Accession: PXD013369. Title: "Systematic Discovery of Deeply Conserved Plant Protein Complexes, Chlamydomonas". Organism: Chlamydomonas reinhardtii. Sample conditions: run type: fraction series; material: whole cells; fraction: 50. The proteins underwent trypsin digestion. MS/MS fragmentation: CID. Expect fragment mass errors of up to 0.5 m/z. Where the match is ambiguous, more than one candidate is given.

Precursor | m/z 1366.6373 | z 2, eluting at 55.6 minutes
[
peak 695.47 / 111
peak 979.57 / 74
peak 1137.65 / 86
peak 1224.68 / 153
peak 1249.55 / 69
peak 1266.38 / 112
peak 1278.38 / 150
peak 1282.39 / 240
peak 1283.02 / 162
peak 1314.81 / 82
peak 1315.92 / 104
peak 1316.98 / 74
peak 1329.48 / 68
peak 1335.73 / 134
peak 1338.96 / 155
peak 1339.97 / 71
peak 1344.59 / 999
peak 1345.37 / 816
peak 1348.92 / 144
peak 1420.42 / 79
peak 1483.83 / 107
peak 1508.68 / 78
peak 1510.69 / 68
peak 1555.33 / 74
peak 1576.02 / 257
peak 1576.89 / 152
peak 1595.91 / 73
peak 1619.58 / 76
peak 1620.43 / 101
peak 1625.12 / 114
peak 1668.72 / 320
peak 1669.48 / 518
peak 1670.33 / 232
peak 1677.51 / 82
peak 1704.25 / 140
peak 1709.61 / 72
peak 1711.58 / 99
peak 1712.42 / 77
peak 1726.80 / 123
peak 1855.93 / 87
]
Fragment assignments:
- 979.57: y9
- 1137.65: y11
- 1224.68: y12
- 1483.83: y14
- 1726.80: y16
- 1855.93: y17
- 1249.55: b11
- 1508.68: b13
- 1335.73: y13-NH3
Best match: PGIAFVEYENEMQSGTAMQGLQGFK [fairly confident]
PTMs: none | Chemical formula: C120H182N30O39S2 | Error: -0.8 ppm | Share of listed intensity explained: 14% | Bond coverage: 6 of 24 | Precursor neutral mass: 2731.260 Da | Residues the ladder does not order: P1-Y8, N10-E11, M12-Q13, G15-T16, A17-K25